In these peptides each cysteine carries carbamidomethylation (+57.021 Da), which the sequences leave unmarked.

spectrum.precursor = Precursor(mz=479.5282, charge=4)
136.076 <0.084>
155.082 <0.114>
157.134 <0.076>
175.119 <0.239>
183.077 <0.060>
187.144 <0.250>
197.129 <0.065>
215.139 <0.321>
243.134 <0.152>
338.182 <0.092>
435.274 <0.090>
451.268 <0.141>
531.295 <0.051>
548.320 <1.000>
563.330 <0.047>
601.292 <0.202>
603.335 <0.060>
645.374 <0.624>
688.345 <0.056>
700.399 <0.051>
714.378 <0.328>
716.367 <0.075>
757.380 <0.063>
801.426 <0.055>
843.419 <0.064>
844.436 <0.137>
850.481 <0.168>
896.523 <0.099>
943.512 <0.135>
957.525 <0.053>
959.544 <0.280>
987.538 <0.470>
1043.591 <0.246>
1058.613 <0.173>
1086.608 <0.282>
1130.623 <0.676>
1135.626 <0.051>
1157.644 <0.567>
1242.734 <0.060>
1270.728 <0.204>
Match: TLVKN(deam)GHVHVALPPLYR
P(correct): 0.90
Alternatives: none
PTMs: deamidation on N5
Theoretical neutral mass: 1914.0840 Da
Explained intensity: 64%
From protein: DNA topoisomerase 4 subunit B (parE, A0A4Q2E6A5)
Marked peaks:
136.076 <0.084> [Imm-Y]
155.082 <0.114> [?]
157.134 <0.076> [?]
175.119 <0.239> [y1]
183.077 <0.060> [?]
187.144 <0.250> [a2]
197.129 <0.065> [b2-H2O]
215.139 <0.321> [b2]
243.134 <0.152> [?]
338.182 <0.092> [y2]
435.274 <0.090> [?]
451.268 <0.141> [y3]
531.295 <0.051> [y4-NH3]
548.320 <1.000> [y4]
563.330 <0.047> [?]
601.292 <0.202> [?]
603.335 <0.060> [?]
645.374 <0.624> [y5]
688.345 <0.056> [?]
700.399 <0.051> [?]
714.378 <0.328> [?]
716.367 <0.075> [?]
757.380 <0.063> [?]
801.426 <0.055> [?]
843.419 <0.064> [?]
844.436 <0.137> [?]
850.481 <0.168> [b8]
896.523 <0.099> [?]
943.512 <0.135> [?]
957.525 <0.053> [?]
959.544 <0.280> [a9]
987.538 <0.470> [b9]
1043.591 <0.246> [?]
1058.613 <0.173> [a10]
1086.608 <0.282> [b10]
1130.623 <0.676> [?]
1135.626 <0.051> [?]
1157.644 <0.567> [b11]
1242.734 <0.060> [a12]
1270.728 <0.204> [b12]

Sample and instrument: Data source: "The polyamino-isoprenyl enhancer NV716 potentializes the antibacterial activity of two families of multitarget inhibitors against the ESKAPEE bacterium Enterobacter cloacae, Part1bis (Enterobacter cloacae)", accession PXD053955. Organism of origin: Enterobacter cloacae. Digestion: trypsin. Analysis was carried out on Q Exactive Plus. These are deconvoluted peaks, so an ion of higher charge, the precursor included, can appear at its 1+ m/z.